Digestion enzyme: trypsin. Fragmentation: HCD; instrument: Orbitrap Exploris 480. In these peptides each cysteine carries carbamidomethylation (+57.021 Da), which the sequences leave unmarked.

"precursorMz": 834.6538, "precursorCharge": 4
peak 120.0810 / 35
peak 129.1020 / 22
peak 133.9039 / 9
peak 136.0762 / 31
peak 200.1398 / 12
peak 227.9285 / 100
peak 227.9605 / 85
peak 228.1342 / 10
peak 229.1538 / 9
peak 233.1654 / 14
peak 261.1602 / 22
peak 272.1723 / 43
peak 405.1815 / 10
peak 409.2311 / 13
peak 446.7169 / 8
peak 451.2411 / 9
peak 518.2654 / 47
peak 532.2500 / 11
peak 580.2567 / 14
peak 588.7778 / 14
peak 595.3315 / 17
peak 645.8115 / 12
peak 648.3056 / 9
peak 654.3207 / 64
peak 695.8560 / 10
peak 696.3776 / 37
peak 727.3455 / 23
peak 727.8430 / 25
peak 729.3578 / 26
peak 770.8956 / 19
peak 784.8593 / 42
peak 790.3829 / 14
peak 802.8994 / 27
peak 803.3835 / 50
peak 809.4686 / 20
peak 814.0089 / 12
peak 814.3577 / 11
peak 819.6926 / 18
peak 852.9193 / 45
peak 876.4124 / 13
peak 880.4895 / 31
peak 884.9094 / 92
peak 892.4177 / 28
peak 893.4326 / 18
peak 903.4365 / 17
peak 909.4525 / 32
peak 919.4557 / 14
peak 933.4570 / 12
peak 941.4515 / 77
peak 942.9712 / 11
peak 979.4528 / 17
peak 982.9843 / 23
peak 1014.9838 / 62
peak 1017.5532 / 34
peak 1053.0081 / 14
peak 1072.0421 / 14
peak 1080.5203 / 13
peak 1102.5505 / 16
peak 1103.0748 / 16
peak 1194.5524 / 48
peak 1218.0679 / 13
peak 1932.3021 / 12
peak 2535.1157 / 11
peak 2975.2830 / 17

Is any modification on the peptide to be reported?
Yep: oxidation on M3 and oxidation on M18.

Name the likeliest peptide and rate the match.
1. KEM(ox)LPNYSTNLFLVTDCM(ox)EHALTSVHPR 99%

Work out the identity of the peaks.
| m/z | ion |
|---|---|
| 120.08 | immonium F |
| 136.08 | immonium Y |
| 200.14 | internal-NL-CO |
| 228.13 | internal-NL |
| 233.17 | internal-LF-CO |
| 261.16 | internal-LF |
| 272.17 | y(2)+ |
| 405.18 | b(3)+ |
| 409.23 | y(3)+ |
| 446.72 | b(7)++ |
| 518.27 | b(4)+ |
| 532.25 | b(9)-NH3++ |
| 588.78 | b(10)-H2O++ |
| 595.33 | y(5)+ |
| 645.81 | b(11)-NH3++ |
| 654.32 | b(11)++ |
| 696.38 | y(6)+ |
| 727.35 | y(12)++ |
| 727.84 | b(12)++ |
| 729.36 | b(6)+ |
| 784.86 | y(13)++ |
| 809.47 | y(7)+ |
| 876.41 | y(15)-NH3++ |
| 880.49 | y(8)+ |
| 884.91 | y(15)++ |
| 892.42 | b(7)+ |
| 909.45 | y(16)-CH4SO++ |
| 933.46 | b(16)-NH3++ |
| 941.45 | y(16)++ |
| 979.45 | b(8)+ |
| 982.98 | y(17)-CH4SO++ |
| 1014.98 | y(17)++ |
| 1017.55 | y(9)+ |
| 1080.52 | b(9)+ |
| 1194.55 | b(10)+ |

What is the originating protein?
17-beta-hydroxysteroid dehydrogenase type 6 (HSD17B6, G5BB63, Heterocephalus glaber), residues 251 to 278.